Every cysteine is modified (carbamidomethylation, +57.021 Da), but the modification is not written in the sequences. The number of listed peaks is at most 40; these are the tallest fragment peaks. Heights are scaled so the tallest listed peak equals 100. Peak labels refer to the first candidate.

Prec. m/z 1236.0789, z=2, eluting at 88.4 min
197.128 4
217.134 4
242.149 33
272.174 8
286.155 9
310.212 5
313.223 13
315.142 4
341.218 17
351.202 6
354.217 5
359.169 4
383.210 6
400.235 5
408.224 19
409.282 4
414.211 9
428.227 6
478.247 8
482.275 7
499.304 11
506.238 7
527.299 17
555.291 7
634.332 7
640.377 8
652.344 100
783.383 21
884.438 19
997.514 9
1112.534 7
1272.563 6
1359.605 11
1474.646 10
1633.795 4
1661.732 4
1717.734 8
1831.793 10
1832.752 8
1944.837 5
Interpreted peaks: 242.149 = b3; 286.155 = int VW; 313.223 = a4; 341.218 = b4; 351.202 = y3; 359.169 = int PFGG; 408.224 = y4; 414.211 = int WIN; 499.304 = a5; 506.238 = int PFGGF; 527.299 = b5; 555.291 = y5; 640.377 = b6; 652.344 = y6; 783.383 = y7; 884.438 = y8; 997.514 = b9; 1112.534 = b10; 1272.563 = y11; 1359.605 = b12; 1474.646 = b13; 1717.734 = y15; 1831.793 = y16; 1944.837 = y17
Best match: AGLVWINGWDSCDITMPFGGFK
Match probability: 50%
Could also be: AGLVWINGWDSCDLTMPFGGFK (50%)
I/L variants: identical fragment masses.
Neutral mass: 2470.143 Da

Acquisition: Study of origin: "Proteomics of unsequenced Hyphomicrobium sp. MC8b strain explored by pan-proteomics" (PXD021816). Sample origin: Hyphomicrobium sp. MC8b. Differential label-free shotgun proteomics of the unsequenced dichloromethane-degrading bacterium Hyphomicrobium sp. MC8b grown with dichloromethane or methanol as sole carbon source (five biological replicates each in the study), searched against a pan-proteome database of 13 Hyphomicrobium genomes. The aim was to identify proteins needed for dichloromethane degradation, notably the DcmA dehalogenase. Conditions of this sample: strain: MC8b; material: cells; medium: mineral minimal medium; time: exponential phase; genome: PRJEB40967. The protein sample was treated with trypsin for digestion. For these measurements the instrument was Q Exactive HF.